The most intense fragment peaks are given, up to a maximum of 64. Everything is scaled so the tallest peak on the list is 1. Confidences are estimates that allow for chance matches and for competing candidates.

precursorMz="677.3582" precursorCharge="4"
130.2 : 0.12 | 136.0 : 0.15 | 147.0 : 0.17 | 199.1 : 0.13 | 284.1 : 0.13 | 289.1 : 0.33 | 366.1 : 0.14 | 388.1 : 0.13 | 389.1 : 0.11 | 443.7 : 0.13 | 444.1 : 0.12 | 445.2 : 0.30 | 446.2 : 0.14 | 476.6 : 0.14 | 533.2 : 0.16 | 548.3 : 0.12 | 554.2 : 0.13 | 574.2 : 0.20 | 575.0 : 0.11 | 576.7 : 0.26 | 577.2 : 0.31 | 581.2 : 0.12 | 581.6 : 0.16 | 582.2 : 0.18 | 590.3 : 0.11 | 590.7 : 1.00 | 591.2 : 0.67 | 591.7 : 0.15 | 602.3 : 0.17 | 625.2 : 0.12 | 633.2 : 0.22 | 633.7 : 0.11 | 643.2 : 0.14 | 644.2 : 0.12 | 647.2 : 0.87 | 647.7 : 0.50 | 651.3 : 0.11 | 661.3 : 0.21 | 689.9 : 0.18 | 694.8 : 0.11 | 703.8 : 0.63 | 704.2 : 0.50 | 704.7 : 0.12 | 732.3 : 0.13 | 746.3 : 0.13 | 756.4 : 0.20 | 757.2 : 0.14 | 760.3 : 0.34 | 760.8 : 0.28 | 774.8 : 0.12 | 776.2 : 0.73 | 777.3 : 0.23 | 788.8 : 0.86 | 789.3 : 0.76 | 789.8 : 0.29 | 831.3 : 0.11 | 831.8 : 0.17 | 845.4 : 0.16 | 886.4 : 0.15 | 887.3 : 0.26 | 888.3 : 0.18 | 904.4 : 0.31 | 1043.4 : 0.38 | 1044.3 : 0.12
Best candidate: LDHNYIGTEHLLLGLLQDSEGVAAK (very high)
Calculated monoisotopic mass: 2705.4024 Da | Error: +0.5 ppm | Explained intensity: 50% | Backbone bonds with an ion: 18 of 24 | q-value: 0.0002 | Taxon: Trichodesmium erythraeum | Residues whose order the peaks leave open: L1-H3, N4-Y5, G7-E9
Matched peaks: 136.0 [imm(Y)]; 147.0 [y1]; 289.1 [y3]; 366.1 [b3]; 388.1 [y4]; 445.2 [y5]; 574.2 [y6]; 590.7 [b10(2+)]; 625.2 [b5-H2O]; 643.2 [b5]; 647.2 [b11(2+)]; 651.3 [y13(2+) or y19(3+)]; 661.3 [y7]; 694.8 [b12-H2O(2+)]; 703.8 [b12(2+)]; 756.4 [b6]; 760.3 [b13(2+)]; 776.2 [y8]; 777.3 [y8 iso1]; 788.8 [b14(2+)]; 845.4 [b15(2+)]; 886.4 [y9-H2O or a8]; 904.4 [y9]; 1043.4 [b9]; 1044.3 [b9 iso1]

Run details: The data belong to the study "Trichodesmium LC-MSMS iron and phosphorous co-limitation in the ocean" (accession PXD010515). The sample analysed here came from Trichodesmium erythraeum IMS101. Recorded for this sample: strain: IMS101. Protein cleavage by trypsin. Instrument = Orbitrap Fusion. Expect fragment mass errors of up to 0.5 m/z.